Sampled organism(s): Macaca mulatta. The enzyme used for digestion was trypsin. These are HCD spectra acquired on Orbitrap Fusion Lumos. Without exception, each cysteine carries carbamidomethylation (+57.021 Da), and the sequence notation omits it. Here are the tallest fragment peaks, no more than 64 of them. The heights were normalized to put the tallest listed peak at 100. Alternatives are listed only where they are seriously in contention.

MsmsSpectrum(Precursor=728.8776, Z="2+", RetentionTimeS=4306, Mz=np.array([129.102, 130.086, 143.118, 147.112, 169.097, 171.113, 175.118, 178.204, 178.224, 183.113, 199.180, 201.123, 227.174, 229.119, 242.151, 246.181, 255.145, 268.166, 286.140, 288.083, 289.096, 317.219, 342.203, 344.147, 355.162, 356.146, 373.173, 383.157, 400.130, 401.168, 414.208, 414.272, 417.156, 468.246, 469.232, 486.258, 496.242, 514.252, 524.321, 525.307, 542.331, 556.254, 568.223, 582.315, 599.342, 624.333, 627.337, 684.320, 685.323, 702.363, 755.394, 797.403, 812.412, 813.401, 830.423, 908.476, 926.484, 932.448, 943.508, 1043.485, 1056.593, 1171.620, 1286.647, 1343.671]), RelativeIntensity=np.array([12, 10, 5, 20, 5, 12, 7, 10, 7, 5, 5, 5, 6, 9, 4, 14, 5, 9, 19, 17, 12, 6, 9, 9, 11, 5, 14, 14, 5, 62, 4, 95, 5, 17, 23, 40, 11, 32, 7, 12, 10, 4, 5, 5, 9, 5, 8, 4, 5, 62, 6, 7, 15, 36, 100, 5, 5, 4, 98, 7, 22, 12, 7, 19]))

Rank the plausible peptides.
LGDDLLQCQPAVK
How sure: high, 99%

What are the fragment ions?
y7 at 830.423, y8 at 943.508, y4 at 414.272, b4 at 401.168, y6 at 702.363, a5 at 486.258, y7-NH3 at 813.401, b5 at 514.252, y9 at 1056.593, y1 at 147.112, y12 at 1343.671, b3 at 286.140, GDD internal at 288.083, y2 at 246.181, a4 at 373.173, b4-H2O at 383.157, b2 at 171.113, y10 at 1171.620, y1-H2O at 129.102, y5-NH3 at 525.307, QC internal at 289.096, b5-H2O at 496.242, y5 at 542.331, y1-NH3 at 130.086, a6 at 599.342, PAV internal at 268.166, DL internal at 229.119, DLL internal at 342.203, DDL internal at 344.147, b6 at 627.337, y11 at 1286.647, b9 at 1043.485, LL internal at 227.174, y3 at 317.219, b7 at 755.394, LL-CO internal at 199.180, DL-CO internal at 201.123, PA internal at 169.097, y8-NH3 at 926.484, a2 at 143.118, QCQ internal at 417.156, LQ internal at 242.151

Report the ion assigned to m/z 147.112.
m/z 147.112 represents y1, namely the last residue (K), charge 1+.